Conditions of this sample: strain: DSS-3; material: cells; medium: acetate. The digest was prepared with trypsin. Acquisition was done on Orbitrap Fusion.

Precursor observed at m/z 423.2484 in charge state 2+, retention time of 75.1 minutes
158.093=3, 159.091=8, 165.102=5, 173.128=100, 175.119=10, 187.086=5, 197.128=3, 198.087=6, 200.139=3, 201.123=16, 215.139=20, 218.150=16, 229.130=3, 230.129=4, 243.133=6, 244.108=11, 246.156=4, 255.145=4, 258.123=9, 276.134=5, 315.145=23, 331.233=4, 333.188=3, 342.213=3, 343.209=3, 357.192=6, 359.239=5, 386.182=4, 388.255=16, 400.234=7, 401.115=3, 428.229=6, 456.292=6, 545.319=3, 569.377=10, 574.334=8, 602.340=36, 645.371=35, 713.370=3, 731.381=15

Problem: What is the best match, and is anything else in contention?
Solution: SIAWGIAK
Confidence: 99%

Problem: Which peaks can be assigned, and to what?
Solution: 218.150 = y2 +AK, 331.233 = y3 +I, 388.255 = y4 +G, 574.334 = y5 +W, 645.371 = y6 +A, 201.123 = b2 +SI, 200.139 = y2-H2O, 173.128 = a2, 230.129 = internal AW-CO, 244.108 = internal WG, 258.123 = internal AW, 315.145 = internal AWG, 357.192 = internal WGI, 428.229 = internal IAWG, 159.091 = imm(W)
Likely interfering peptide: LEGWLAR, 2+, precursor 422.74. Ions: 175.119 = y1, 243.133 = b2, 246.156 = y2, 359.239 = y3, 545.319 = y4, 602.340 = y5, 731.381 = y6